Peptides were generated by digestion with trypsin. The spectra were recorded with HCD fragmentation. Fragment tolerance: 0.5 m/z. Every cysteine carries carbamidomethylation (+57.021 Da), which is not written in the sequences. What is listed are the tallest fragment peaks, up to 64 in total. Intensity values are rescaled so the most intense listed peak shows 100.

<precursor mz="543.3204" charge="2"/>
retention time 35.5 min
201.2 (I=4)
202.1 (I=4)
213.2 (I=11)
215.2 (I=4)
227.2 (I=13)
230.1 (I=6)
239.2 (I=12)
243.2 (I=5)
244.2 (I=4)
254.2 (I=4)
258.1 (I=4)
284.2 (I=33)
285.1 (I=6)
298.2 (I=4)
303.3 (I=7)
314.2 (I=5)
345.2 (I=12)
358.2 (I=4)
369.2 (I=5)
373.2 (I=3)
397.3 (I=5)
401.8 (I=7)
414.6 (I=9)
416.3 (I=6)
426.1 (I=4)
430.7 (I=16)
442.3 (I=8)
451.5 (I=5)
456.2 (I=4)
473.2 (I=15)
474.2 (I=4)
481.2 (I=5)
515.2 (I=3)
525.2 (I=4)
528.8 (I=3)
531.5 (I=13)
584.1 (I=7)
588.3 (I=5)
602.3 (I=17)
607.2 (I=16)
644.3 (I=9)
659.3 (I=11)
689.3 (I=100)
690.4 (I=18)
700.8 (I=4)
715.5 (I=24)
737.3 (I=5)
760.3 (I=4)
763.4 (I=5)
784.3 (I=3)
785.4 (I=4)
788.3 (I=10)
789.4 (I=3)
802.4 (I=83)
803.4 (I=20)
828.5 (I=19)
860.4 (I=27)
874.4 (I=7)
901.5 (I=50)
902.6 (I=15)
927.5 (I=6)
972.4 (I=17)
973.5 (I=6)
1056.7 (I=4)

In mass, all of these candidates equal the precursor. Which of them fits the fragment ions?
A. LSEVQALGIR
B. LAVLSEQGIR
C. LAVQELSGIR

B

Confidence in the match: almost certain, 99%
Fragment assignments:
y4: 473.2
y5: 602.3
y6: 689.3
y7: 802.4
y8: 901.5
y9: 972.4
b3: 284.2
b4: 397.3
y7-H2O: 784.3
y7-NH3: 785.4
a4: 369.2
y3 or y6++: 345.2
y4 isotope: 474.2
y6 isotope: 690.4
y7 isotope: 803.4
y8 isotope: 902.6
y9 isotope: 973.5